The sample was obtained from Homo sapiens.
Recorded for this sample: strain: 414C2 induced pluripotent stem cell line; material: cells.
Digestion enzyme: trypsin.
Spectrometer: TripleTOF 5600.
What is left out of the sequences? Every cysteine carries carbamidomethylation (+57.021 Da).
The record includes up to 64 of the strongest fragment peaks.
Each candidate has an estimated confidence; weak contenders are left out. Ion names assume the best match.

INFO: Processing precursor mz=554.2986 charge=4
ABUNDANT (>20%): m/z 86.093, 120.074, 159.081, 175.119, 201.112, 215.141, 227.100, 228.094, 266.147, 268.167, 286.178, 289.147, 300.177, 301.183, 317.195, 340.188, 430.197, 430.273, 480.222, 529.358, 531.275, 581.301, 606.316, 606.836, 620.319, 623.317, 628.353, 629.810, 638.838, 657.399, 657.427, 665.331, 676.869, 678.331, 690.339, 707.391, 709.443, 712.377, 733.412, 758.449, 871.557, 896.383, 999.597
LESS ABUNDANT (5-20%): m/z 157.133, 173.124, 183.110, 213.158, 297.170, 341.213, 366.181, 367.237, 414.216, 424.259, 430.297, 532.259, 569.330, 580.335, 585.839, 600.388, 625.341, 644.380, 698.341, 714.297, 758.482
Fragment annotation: {"175.119": "y1 +R", "317.195": "y3 +AA", "430.273": "y4 +L", "600.388": "y6 +AV", "657.399": "y7 +G", "758.449": "y8 +T", "999.597": "y11 +GAL", "430.197": "b4", "585.839": "y13-17^2", "896.383": "b8-18", "268.167": "ALT-18 internal", "286.178": "ALT internal"}
Rank 1: GKEDPWNSITSGALTGAVLAAR (confidence 90%)
PTMs: none | Chemical formula: C96H156N28O32 | Precursor mass error: +9.6 ppm | Matched intensity: 26% | Backbone bonds with an ion: 8 of 21 | Protein match: Mitochondrial import inner membrane translocase subunit Tim17-B (TIMM17B, O60830) | Residues whose order the peaks leave open: G1-D4, P5-S11, G12-L14, A17-V18